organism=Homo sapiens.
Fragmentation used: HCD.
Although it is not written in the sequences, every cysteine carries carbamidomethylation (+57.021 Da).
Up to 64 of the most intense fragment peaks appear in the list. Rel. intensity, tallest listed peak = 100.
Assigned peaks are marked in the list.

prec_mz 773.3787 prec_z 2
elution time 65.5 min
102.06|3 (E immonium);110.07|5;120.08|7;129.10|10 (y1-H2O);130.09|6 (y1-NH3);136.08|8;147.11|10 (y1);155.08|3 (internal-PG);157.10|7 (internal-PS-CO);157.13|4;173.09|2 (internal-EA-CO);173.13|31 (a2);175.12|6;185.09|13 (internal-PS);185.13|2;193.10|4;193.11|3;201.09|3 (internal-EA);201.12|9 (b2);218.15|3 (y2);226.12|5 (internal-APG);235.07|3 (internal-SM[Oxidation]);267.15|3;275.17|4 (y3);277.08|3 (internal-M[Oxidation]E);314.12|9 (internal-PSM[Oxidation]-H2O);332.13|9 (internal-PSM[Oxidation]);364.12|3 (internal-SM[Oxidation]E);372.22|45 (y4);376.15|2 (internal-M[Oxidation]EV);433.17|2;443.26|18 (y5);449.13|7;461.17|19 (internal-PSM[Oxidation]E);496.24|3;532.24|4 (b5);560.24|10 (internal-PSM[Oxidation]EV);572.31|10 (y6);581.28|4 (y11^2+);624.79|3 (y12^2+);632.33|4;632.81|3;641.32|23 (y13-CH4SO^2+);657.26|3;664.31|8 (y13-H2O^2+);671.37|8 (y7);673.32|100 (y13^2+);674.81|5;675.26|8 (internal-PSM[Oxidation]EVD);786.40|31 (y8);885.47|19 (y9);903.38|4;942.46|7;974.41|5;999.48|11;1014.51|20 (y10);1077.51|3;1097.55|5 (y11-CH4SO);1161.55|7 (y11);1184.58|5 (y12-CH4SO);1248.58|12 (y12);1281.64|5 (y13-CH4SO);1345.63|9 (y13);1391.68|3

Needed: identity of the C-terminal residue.
Lysine (K).

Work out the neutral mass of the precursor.
1544.743 Da, which is the difference m/z − 1.00728 multiplied by 2.

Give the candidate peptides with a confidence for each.
SLPSM[Oxidation]EVDVEAPGAK, probability 99%

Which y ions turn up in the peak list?
y1, y2, y3, y4, y5, y6, y7, y8, y9, y10, y11, y12 and y13.

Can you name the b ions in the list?
b2 and b5.